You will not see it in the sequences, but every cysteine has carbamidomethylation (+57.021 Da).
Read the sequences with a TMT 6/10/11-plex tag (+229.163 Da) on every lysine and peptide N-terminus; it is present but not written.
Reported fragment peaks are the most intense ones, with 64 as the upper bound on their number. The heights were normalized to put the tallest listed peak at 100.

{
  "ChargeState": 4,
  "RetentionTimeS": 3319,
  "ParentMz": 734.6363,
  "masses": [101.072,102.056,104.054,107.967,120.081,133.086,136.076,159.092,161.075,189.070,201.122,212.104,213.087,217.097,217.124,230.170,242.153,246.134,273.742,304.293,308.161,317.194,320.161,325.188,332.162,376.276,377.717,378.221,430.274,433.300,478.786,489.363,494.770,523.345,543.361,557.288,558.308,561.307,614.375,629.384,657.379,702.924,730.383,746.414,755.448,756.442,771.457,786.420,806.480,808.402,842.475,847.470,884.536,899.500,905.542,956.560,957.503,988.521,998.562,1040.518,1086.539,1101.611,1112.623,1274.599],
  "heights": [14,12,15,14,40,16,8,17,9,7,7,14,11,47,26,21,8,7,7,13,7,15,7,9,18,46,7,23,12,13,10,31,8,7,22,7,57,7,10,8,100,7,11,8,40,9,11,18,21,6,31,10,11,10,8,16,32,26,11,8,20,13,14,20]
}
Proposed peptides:
  EAQVPYALQTFAIGMEDSPDLLAAR, very strong
Mods: only the fixed ones; Mass error: +5.5 ppm; Share of listed intensity explained: 56%; Bond coverage: 12 of 24; Precursor neutral mass: 2934.516 Da; Residues whose order the peaks leave open: E1-Q3, P5-A7, Q9-I13, G14-M15, P19-D20, A23-R25
Identified fragments:
  101.072 Q immonium
  102.056 E immonium
  104.054 M immonium
  120.081 F immonium
  136.076 Y immonium
  161.075 GM-CO internal
  189.070 GM internal
  213.087 PD internal
  230.170 cleaved tag
  317.194 y(3)
  320.161 TFA internal
  325.188 QVP internal
  332.162 PYA internal
  378.221 y(7)^2
  430.274 y(4)
  543.361 y(5)
  558.308 b(3)
  629.384 a(4)
  657.379 b(4)
  730.383 precursor-NH3^4
  755.448 y(7)
  842.475 y(8)
  899.500 b(6)-H2O
  957.503 y(9)
  988.521 b(7)
  1086.539 y(10)
  1101.611 b(8)
  1274.599 y(12)

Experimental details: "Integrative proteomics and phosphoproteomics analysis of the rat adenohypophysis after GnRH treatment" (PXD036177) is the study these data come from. Sample origin: Rattus norvegicus. Digestion was done with trypsin. MS2 spectra: HCD, acquired on Q Exactive HF.